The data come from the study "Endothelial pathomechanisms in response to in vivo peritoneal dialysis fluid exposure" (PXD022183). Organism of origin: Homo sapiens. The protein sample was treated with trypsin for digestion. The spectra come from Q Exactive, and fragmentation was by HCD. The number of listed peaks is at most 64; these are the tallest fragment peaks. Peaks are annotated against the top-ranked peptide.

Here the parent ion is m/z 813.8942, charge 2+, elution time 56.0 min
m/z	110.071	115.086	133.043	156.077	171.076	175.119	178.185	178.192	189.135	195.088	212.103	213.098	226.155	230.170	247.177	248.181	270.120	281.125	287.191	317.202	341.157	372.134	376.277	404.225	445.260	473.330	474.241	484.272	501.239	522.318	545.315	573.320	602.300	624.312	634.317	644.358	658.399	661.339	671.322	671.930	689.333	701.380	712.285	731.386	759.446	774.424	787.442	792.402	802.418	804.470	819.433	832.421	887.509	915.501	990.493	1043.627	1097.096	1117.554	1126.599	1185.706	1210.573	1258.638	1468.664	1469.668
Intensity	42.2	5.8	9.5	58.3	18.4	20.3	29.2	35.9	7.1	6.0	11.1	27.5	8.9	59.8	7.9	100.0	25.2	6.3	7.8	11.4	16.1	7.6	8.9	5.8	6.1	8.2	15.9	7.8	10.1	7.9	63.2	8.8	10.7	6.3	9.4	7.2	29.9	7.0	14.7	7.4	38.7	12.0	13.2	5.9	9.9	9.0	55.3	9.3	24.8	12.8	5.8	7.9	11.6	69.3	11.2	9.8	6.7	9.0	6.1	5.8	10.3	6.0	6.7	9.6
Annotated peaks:
110.071 → imm(H)
133.043 → imm(C(cam))
156.077 → y1
195.088 → y2-H2O
213.098 → y2
230.170 → cleaved tag
270.120 → y3
317.202 → b1
341.157 → y4
372.134 → int. PNC(cam)
545.315 → b3
658.399 → b4
712.285 → y7
759.446 → a5
787.442 → b5
887.509 → a6
915.501 → b6
1126.599 → b8
ID: (tmt)-SIDLEQPNC(cam)AGGH 99%
Modifications: a TMT 6/10/11-plex tag on the N-terminus and carbamidomethylation on C9
Error: +4.2 ppm
Backbone bonds with an ion: 10 of 12
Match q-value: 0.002
Protein: Integrin alpha-7 (ITGA7, Q13683)
Species: Homo sapiens
Observed mass: 1625.774 Da
Peptide ends: one end was not made by the enzyme